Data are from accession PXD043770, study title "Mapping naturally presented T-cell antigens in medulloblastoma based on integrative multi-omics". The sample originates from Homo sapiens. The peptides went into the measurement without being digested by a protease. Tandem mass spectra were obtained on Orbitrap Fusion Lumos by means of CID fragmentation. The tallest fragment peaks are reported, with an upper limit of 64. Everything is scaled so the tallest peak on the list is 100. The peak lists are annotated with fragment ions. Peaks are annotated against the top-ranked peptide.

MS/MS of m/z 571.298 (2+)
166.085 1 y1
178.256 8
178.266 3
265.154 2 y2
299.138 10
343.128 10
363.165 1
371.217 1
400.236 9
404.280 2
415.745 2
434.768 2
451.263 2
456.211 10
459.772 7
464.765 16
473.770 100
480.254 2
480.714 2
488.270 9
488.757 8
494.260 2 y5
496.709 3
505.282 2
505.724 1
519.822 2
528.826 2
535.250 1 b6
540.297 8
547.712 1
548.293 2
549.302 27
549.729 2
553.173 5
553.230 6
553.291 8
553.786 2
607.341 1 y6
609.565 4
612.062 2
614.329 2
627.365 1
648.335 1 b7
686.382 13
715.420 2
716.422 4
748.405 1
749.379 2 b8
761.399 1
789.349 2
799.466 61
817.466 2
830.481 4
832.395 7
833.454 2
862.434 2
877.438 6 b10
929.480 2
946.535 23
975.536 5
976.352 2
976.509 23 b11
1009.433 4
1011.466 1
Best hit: VYAGGSLTGAVF, strong
Mods: none
Elemental formula: C53H80N12O16
Calculated mass: 1140.5815 Da
Intensity explained: 9%
Bond coverage: 5 of 11
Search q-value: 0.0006
Source protein: Aquaporin-11 (AQP11, Q8NBQ7)
Position in protein: 204-215
Protein's organism: Homo sapiens
Observed mass: 1140.581 Da